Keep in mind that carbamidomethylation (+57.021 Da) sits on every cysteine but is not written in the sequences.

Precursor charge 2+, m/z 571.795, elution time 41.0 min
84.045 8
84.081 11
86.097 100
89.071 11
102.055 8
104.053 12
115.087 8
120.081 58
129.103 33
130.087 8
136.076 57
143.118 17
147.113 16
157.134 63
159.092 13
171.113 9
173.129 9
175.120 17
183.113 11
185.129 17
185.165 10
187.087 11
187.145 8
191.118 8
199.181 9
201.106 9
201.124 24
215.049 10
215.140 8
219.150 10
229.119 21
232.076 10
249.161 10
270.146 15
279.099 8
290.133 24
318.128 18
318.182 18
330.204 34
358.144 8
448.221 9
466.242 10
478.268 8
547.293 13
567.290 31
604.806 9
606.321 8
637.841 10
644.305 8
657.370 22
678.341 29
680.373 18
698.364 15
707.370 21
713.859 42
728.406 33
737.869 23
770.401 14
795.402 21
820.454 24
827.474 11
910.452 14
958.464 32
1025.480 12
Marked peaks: y1 (175.12) | y4 (466.24) | y5 (567.29) | y6 (680.37) | y7 (795.40) | y8 (958.46) | b2 (185.13) | a2 (157.13) | imm(L/I) (86.10) | imm(Y) (136.08)
Rank 1: AIYDITAGYR
Confidence: 99%
Competing matches: none in contention
Mods: none
Chemical formula: C52H79N13O16
Monoisotopic mass: 1141.5768 Da
Share of listed intensity explained: 31%
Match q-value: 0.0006
Order taken from the database: A1-I2, A7-Y9

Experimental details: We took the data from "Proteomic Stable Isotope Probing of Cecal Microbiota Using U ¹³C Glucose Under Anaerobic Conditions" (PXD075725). Experimental condition: organism: mouse cecal microbiota; treatment: 100% U-13C glucose labelling; medium: deoxygenated M9 medium with 0.3 g/L sodium thioglycolate; setting: anaerobic incubation. The proteins had been digested by trypsin. Run on Orbitrap Fusion Lumos, fragmented with HCD.